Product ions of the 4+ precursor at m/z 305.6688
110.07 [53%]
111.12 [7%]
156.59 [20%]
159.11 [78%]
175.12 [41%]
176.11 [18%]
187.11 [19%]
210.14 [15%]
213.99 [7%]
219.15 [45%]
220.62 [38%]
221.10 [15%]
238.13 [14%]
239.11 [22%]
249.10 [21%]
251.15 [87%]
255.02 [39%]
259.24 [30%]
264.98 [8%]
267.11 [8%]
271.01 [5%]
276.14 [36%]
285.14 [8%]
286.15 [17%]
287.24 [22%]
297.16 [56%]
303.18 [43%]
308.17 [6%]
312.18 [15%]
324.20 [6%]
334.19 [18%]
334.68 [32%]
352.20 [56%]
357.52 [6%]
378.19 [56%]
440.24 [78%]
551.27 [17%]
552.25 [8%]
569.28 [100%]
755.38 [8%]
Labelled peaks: {"110.07": "immonium H", "159.11": "internal SV-CO", "175.12": "y1", "187.11": "internal SV", "220.62": "y3++", "221.10": "internal HT-H2O", "239.11": "internal HT", "249.10": "internal EH-H2O", "251.15": "b2", "267.11": "internal EH", "276.14": "y4-H2O++", "285.14": "y4++", "286.15": "y2-NH3", "303.18": "y2", "324.20": "a3", "334.19": "b3-H2O", "334.68": "y5++", "352.20": "b3", "378.19": "y6++", "440.24": "y3", "551.27": "y4-H2O", "552.25": "y4-NH3", "569.28": "y4", "755.38": "y6"}
Best hit: LHTLSVEHQR
Probability correct: 99%
Other possibilities: -
Monoisotopic mass: 1218.6469 Da | Error: -0.7 ppm | Explained intensity: 73% | Backbone bonds with an ion: 8 of 9 | From protein: Transport and Golgi organization protein 1 homolog (MIA3, Q5JRA6) | Taxon: Homo sapiens | Observed mass: 1218.646 Da | Order taken from the database: L1-H2

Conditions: The specimen is from Homo sapiens. Digest: trypsin. Fragmentation | HCD.